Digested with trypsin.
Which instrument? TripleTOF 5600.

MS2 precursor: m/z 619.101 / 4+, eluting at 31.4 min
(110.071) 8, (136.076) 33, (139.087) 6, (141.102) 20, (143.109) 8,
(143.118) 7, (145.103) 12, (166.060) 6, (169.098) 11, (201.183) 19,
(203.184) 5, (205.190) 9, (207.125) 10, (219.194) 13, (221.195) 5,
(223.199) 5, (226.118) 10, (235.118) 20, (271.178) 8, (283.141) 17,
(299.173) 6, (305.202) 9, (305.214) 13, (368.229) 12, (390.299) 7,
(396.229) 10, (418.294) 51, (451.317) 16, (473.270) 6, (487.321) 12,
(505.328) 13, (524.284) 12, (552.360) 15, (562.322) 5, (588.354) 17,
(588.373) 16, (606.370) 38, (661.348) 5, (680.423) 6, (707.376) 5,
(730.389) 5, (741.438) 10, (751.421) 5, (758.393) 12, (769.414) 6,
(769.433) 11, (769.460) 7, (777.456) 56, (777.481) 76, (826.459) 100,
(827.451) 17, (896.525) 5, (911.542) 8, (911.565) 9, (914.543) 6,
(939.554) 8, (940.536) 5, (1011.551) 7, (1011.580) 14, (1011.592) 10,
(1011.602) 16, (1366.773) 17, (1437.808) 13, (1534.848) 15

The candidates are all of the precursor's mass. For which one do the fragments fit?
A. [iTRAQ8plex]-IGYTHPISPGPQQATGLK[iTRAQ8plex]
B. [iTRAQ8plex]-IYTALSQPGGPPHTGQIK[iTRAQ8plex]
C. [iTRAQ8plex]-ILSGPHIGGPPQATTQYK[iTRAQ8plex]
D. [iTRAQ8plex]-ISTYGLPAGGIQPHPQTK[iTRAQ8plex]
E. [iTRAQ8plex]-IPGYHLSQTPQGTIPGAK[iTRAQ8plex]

D; [iTRAQ8plex]-ISTYGLPAGGIQPHPQTK[iTRAQ8plex].

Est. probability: 99%
Interpreted peaks: 110.071 = imm. H | 136.076 = imm. Y | 141.102 = int. PA-CO | 169.098 = int. PA | 207.125 = int. PH-CO | 226.118 = int. QP | 235.118 = int. PH | 283.141 = int. PAGG | 299.173 = int. GIQ | 305.214 = intact tag | 390.299 = a1 | 418.294 = b1 | 451.317 = y1 | 487.321 = b2-H2O | 505.328 = b2 | 524.284 = int. PAGGIQ | 552.360 = y2 | 588.373 = b3-H2O | 606.370 = b3 | 680.423 = y3 | 741.438 = a4 | 751.421 = b4-H2O | 769.433 = b4 | 777.481 = y4 | 826.459 = b5 | 896.525 = y5-H2O | 911.542 = a6 | 914.543 = y5 | 939.554 = b6 | 1011.592 = y6 | 1366.773 = y10 | 1437.808 = y11 | 1534.848 = y12